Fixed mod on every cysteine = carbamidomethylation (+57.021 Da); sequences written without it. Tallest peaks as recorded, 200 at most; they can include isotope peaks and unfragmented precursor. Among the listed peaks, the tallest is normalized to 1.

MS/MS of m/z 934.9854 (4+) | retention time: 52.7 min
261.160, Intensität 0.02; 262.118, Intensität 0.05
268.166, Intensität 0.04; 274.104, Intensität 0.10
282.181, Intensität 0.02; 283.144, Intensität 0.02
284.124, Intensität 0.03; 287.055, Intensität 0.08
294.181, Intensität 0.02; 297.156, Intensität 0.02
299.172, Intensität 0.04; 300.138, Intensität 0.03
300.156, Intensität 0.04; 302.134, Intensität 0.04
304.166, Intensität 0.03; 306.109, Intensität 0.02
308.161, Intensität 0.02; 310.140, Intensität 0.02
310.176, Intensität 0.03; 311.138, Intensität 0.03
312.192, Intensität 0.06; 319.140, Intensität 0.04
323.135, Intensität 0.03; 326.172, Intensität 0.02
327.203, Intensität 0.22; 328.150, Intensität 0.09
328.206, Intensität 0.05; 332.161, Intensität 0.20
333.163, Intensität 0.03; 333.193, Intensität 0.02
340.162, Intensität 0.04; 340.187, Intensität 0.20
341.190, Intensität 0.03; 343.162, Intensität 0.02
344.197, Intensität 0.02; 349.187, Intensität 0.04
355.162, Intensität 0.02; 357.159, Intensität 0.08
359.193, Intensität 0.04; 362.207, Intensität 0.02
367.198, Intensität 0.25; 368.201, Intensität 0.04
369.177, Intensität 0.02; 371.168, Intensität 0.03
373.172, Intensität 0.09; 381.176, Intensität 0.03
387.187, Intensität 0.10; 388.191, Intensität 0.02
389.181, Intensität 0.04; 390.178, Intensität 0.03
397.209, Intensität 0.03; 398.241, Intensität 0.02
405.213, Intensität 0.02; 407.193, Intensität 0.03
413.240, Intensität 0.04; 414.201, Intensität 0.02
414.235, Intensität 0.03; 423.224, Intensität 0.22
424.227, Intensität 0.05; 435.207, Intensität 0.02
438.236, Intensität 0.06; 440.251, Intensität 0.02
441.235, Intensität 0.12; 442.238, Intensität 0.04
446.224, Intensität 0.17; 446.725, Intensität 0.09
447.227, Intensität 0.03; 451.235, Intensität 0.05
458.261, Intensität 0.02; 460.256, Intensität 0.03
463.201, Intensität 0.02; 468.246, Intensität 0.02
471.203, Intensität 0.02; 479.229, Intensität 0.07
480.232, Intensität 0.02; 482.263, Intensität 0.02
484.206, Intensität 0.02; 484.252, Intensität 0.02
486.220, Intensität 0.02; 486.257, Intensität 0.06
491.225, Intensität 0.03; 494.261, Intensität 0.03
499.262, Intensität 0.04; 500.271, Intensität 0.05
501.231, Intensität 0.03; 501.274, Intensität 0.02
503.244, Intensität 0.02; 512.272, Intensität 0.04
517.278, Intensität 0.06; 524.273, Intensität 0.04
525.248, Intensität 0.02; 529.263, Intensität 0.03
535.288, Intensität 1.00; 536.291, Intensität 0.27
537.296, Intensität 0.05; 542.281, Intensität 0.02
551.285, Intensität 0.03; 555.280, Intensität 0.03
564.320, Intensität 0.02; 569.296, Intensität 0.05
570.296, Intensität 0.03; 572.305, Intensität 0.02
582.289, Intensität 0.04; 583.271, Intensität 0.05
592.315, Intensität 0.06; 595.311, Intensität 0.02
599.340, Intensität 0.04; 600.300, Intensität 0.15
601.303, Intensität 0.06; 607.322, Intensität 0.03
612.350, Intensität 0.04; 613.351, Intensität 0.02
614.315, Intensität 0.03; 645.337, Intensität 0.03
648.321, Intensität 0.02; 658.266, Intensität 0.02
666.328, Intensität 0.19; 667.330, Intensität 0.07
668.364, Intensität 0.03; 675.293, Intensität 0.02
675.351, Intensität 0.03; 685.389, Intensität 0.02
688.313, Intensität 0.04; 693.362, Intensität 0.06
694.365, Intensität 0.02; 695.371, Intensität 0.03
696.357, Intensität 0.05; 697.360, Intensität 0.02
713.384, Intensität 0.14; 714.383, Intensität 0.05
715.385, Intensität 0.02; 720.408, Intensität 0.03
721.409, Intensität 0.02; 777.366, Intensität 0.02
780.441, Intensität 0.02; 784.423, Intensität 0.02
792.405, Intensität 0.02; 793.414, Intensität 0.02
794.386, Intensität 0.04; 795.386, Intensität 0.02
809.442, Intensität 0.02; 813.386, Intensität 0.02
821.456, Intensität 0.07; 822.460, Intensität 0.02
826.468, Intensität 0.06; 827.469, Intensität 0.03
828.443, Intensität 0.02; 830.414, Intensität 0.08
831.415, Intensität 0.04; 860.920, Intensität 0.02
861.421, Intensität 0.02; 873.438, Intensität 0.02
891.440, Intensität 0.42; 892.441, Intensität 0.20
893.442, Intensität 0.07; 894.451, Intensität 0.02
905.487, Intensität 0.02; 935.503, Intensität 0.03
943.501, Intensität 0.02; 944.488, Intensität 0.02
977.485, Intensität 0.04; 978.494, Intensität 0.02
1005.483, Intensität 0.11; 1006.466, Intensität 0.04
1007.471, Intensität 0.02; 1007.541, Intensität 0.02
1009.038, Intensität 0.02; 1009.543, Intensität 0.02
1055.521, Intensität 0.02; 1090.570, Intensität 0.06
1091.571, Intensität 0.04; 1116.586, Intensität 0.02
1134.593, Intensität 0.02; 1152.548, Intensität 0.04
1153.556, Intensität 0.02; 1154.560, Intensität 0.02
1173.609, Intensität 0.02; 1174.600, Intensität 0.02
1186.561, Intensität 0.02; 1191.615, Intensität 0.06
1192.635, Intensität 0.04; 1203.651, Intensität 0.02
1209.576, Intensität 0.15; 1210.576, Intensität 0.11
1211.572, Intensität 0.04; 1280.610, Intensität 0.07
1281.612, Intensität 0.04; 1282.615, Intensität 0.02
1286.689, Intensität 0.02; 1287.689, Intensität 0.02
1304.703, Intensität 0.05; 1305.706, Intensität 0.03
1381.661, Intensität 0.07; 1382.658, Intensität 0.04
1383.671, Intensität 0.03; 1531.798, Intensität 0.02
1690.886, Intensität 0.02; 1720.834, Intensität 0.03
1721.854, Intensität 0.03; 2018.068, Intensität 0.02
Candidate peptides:
#1 NIVSDAILGQGQKPAYFLTPEITAGFNPQMPAYGK 0.99
Modifications: none | Theoretical neutral mass: 3735.8971 Da | Explained intensity: 71% | Backbone bonds with an ion: 19 of 34 | Precursor neutral mass: 3735.912 Da
Annotated peaks: 261.160 = internal-FL, 262.118 = internal-FN, 274.104 = internal-SDA, 283.144 = internal-YF-CO, 284.124 = internal-VSD-H2O, 294.181 = internal-LTP-H2O, 299.172 = internal-LGQ, 300.138 = internal-MPA, 300.156 = internal-DAI, 302.134 = internal-VSD, 310.140 = internal-TPE-H2O, 310.176 = b3-NH3, 311.138 = internal-YF, 312.192 = internal-LTP, 319.140 = internal-GFN, 327.203 = b3, 328.150 = internal-TPE, 328.206 = b3 iso1, 332.161 = internal-PAY, 333.163 = internal-PAY iso1, 340.162 = internal-NPQ, 340.187 = internal-PEI, 341.190 = internal-PEI iso1, 344.197 = internal-FLT-H2O, 349.187 = y3-H2O, 357.159 = internal-PQM, 362.207 = internal-FLT, 367.198 = y3, 368.201 = y3 iso1, 371.168 = internal-GQGQ, 373.172 = internal-VSDA, 387.187 = internal-SDAI, 388.191 = internal-SDAI iso1, 389.181 = y7-NH3^2, 390.178 = internal-AGFN, 397.209 = b4-NH3, 413.240 = internal-DAIL, 414.235 = b4, 438.236 = y4, 441.235 = internal-LTPE, 442.238 = internal-QGQK, 446.224 = y8^2, 446.725 = y8^2 iso1, 447.227 = y8^2 iso2, 460.256 = internal-KPAY, 463.201 = internal-MPAY, 471.203 = internal-NPQM, 479.229 = internal-PAYF, 480.232 = internal-PAYF iso1, 503.244 = y9^2, 512.272 = internal-PEITA, 525.248 = internal-PQMPA, 529.263 = b5, 535.288 = y5, 536.291 = y5 iso1, 537.296 = y5 iso2, 569.296 = internal-PEITAG, 570.296 = internal-PEITAG iso1, 572.305 = a6, 582.289 = b6-H2O, 583.271 = b6-NH3, 592.315 = internal-PAYFL, 600.300 = b6, 601.303 = b6 iso1, 666.328 = y6, 667.330 = y6 iso1, 685.389 = a7, 688.313 = internal-PQMPAY, 693.362 = internal-PAYFLT, 694.365 = internal-PAYFLT iso1, 695.371 = b7-H2O, 696.357 = b7-NH3, 697.360 = b7-NH3 iso1, 713.384 = b7, 714.383 = b7 iso1, 715.385 = b7 iso2, 777.366 = y7-NH3, 794.386 = y7, 795.386 = y7 iso1, 809.442 = b8-NH3, 826.468 = b8, 827.469 = b8 iso1, 828.443 = b16^2, 860.920 = y16^2, 861.421 = y16^2 iso1, 891.440 = y8, 892.441 = y8 iso1, 893.442 = y8 iso2, 894.451 = y8 iso3, 1005.483 = y9, 1009.038 = b19^2, 1009.543 = b19^2 iso1, 1152.548 = y10, 1153.556 = y10 iso1, 1154.560 = y10 iso2, 1209.576 = y11, 1210.576 = y11 iso1, 1211.572 = y11 iso2, 1280.610 = y12, 1281.612 = y12 iso1, 1282.615 = y12 iso2, 1381.661 = y13, 1382.658 = y13 iso1, 1383.671 = y13 iso2, 1720.834 = y16

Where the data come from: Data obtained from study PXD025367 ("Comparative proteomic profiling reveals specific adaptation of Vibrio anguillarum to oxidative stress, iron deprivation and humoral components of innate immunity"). Sampled organism(s): Vibrio anguillarum. The protease here was trypsin. The measurements used Q Exactive as the mass spectrometer and HCD for fragmentation.